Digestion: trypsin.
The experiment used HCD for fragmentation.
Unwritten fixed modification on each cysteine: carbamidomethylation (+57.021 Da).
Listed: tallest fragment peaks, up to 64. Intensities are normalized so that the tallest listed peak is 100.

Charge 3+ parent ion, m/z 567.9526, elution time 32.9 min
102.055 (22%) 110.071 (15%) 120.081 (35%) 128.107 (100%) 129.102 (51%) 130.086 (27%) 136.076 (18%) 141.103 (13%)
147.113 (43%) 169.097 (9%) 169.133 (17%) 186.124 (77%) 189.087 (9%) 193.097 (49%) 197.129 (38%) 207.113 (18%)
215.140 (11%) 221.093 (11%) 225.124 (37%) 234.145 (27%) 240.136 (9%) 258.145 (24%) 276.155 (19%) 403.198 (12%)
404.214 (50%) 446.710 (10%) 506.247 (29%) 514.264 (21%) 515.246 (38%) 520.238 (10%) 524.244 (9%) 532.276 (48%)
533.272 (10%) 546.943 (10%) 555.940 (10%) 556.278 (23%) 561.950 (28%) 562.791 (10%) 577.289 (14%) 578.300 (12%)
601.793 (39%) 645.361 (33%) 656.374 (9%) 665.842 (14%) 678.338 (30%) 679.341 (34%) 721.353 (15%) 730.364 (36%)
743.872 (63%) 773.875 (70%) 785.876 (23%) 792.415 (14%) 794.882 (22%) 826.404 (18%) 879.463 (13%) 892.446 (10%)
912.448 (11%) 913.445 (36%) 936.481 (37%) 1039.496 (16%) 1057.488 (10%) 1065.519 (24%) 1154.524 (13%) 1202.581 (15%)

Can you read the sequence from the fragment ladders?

Precursor record: m/z 567.9526 | charge 3+ | neutral mass 1700.836 Da.

With water plus a proton (19.018) as the starting point, the y ladder from the C-terminus reads:
y1 147.113: +128.095 = K
y2 276.155: +129.042 = E
y 404.214: +128.059 = a gap, perhaps Q, or A + G
y 532.276: +128.062 = Q
y 645.361: +113.085 = L/I
y 792.415: +147.054 = F
y 879.463: +87.048 = S
y 936.481: +57.018 = G
y 1065.519: +129.038 = E
y 1202.581: +137.062 = H
The last y ion falls 499.26 short of MH+, which corresponds to unidentified residues

From these steps alone: [499.26 Da]HEGSFLQ[128.059 Da]EK. Read L as L or I.

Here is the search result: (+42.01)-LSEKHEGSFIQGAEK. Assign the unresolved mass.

499.26 = (+42.01)-LSEK (calculated 499.264)
128.059 = GA (calculated 128.059)
Total: 1700.837 Da calculated, 1700.836 Da from the precursor.

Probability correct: 0.99
Fragment ions:
imm. E 102.06
imm. H 110.07
imm. F 120.08
a1 128.11
y1-H2O 129.10
y1-NH3 130.09
y1 147.11
a2 215.14
b2-H2O 225.12
y2-H2O 258.15
y2 276.16
b7-H2O++ 403.20
y4 404.21
b8-H2O++ 446.71
y5-H2O 514.26
y5-NH3 515.25
b9-H2O++ 520.24
internal-EKHE 524.24
y5 532.28
y10++ 533.27
precursor-H2O+++ 561.95
b10-NH3++ 577.29
y11++ 601.79
y6 645.36
y12++ 665.84
b12++ 678.34
y13-H2O++ 721.35
y13++ 730.36
y14++ 773.88
y7 792.42
y8 879.46
y9 936.48
b9-H2O 1039.50
b9 1057.49
y10 1065.52
y11 1202.58